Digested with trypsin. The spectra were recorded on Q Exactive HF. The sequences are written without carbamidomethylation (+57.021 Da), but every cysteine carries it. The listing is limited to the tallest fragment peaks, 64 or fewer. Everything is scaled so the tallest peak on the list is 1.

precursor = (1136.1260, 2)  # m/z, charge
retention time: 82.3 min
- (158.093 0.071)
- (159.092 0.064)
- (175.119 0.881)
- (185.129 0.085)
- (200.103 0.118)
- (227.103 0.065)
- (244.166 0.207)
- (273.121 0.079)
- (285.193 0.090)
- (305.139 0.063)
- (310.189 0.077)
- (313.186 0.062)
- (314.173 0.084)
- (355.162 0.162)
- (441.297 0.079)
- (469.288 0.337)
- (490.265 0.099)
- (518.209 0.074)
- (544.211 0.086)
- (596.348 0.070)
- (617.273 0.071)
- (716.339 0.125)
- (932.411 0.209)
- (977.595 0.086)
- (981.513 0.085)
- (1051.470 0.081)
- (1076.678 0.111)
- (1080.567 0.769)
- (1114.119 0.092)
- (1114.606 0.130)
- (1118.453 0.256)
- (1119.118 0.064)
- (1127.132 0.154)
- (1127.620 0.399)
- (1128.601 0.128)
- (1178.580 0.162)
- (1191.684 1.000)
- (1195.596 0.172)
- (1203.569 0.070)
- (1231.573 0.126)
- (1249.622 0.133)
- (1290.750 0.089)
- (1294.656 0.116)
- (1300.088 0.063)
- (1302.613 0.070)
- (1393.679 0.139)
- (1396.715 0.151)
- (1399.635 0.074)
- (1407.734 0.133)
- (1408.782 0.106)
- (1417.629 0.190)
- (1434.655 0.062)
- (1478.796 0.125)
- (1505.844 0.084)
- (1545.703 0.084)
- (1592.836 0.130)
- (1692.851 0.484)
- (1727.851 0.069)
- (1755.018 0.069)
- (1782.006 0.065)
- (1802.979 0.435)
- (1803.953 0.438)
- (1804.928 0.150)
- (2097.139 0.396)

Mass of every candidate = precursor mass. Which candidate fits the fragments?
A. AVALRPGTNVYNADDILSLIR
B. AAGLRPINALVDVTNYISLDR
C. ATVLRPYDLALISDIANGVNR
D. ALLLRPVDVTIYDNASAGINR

Pick B, AAGLRPINALVDVTNYISLDR.

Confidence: very high, 99%
Ions assigned:
ion	m/z
y1	175.119
y4	490.265
y8	981.513
y9	1080.567
y10	1195.596
y11	1294.656
y12	1407.734
y13	1478.796
y14	1592.836
y16	1802.979
b3	200.103
b4	313.186
b5	469.288
b10	977.595
b11	1076.678
b12	1191.684
b12++	596.348
b13	1290.750
b15	1505.844
b17	1782.006
b20	2097.139
y1-NH3	158.093
y2-NH3	273.121
y10-NH3	1178.580
a4	285.193
a5	441.297
p-H2O++	1127.132
p-NH3++	1127.620
internal AL	185.129
internal VDV	314.173